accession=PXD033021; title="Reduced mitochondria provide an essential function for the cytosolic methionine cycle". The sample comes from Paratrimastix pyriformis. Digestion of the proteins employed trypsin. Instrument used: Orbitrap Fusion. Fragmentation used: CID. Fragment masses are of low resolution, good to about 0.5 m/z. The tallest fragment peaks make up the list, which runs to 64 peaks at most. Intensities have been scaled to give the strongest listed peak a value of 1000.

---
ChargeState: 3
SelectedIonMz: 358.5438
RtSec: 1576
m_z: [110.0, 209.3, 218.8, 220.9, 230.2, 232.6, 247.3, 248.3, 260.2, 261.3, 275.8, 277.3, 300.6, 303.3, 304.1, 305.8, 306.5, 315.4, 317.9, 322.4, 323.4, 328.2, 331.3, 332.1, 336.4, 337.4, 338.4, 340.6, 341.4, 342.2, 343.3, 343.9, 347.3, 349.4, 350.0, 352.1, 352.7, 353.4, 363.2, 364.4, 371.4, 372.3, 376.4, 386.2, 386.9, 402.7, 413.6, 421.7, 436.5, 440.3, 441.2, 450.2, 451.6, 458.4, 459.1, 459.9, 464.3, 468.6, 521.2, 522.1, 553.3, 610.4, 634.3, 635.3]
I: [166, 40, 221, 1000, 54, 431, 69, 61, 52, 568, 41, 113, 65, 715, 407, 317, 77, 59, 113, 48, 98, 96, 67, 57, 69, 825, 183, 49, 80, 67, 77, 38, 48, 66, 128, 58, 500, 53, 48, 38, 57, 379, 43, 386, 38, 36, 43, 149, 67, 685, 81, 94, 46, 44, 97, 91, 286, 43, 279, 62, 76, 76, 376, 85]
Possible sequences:
1. (tmt)-PHGLHAGR, probability 99%
Mods: a TMT 6/10/11-plex tag on the N-terminus
Formula: C44[13C]4H77N16[15N]O11
Matched intensity: 56%
Protein match: 40S ribosomal protein S23 (PAPYR_5331, A0ABQ8UK59)
Position in protein: 517-524
Observed mass: 1072.610 Da
Residues the ladder does not order: P1-H2
Ions assigned: 110.0: immonium H, 220.9: y4++, 261.3: b3++, 277.3: y5++, 303.3: y3+, 305.8: y6++, 317.9: b4++, 352.7: precursor-H2O+++, 386.2: b5++, 421.7: b6++, 440.3: y4+, 441.2: y4+ isotope, 450.2: b7++, 464.3: b2+, 521.2: b3+, 522.1: b3+ isotope, 553.3: y5+, 610.4: y6+, 634.3: b4+, 635.3: b4+ isotope